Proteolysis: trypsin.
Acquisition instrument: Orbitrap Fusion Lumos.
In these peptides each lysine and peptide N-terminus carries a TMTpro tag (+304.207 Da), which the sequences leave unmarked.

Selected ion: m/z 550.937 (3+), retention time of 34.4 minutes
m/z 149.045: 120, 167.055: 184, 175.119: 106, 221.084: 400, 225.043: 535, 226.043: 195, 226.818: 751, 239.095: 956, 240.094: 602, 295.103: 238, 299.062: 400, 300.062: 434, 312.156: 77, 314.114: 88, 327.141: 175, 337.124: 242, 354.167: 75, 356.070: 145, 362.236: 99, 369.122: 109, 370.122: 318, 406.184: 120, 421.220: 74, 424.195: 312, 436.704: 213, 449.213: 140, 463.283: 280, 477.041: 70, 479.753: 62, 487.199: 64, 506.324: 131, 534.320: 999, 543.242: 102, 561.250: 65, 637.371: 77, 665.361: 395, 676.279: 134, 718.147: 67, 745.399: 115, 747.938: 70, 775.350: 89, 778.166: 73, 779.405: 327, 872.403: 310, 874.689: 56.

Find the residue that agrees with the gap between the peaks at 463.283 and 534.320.
The peaks are 71.037 apart, matching alanine (A) with residue mass 71.037.

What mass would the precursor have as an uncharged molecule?
1649.789 Da, found by subtracting 1.00728 from the m/z and multiplying the difference by 3.

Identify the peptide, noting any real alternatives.
- GTAMNPVDHPHGGG, probability 99%

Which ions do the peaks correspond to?
PVD internal at 312.156, y4 at 327.141, b1 at 362.236, y5 at 424.195, y9 2+ at 436.704, PVDH internal at 449.213, b2 at 463.283, a3 at 506.324, b3 at 534.320, y6 at 561.250, b4 at 665.361, y7 at 676.279, y8 at 775.350, b5 at 779.405, y9 at 872.403

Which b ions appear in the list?
b1, b2, b3, b4 and b5.

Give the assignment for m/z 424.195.
The annotation at m/z 424.195 is y5, which stands for the last 5 residues (PHGGG), charge 1+.

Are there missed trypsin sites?
The peptide contains none.

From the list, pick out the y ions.
y4, y5, y6, y7, y8 and y9.